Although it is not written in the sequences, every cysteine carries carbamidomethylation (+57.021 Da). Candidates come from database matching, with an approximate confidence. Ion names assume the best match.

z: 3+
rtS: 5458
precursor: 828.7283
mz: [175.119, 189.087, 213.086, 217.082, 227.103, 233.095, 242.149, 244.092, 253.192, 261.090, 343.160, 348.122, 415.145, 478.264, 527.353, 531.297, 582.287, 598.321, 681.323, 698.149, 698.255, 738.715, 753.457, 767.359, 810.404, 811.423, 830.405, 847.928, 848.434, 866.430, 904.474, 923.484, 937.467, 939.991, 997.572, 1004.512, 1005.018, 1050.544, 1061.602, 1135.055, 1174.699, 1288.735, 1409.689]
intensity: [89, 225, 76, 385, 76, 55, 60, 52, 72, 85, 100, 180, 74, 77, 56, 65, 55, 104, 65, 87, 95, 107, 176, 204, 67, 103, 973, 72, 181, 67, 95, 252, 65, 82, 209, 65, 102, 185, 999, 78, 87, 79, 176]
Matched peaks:
ion	m/z
a2	189.087
b2	217.082
b3	348.122
y6	767.359
y15++	847.928
y7	866.430
y16++	904.474
y8	937.467
y17++	939.991
y18++	1004.512
y18++ isotope	1005.018
y9	1050.544
y12	1409.689
Call: SEMEEALTAITEELAVSM[+15.9949]KEEK - confident, 99%
Modified residues: oxidation on M18
Monoisotopic mass: 2483.1659 Da
Error: -1.1 ppm
Matched intensity: 29%
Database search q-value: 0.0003
Protein: Neurofilament medium polypeptide (NEFM, P07197)
Residues the ladder does not order: S1-E2, T8-I10, T11-E13, S17-K22

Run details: Species listed for the study: Homo sapiens and Mus musculus. PSD fractionation (sucrose/Triton/deoxycholate) or antibody immunoprecipitation from cortex lysate; SDS-PAGE, gel slices trypsin-digested, peptides extracted, stage-tip desalting; nanoLC (EASY-nLC1200) on Q Exactive Plus Orbitrap. The peptides result from digestion with trypsin. Fragmentation technique: HCD.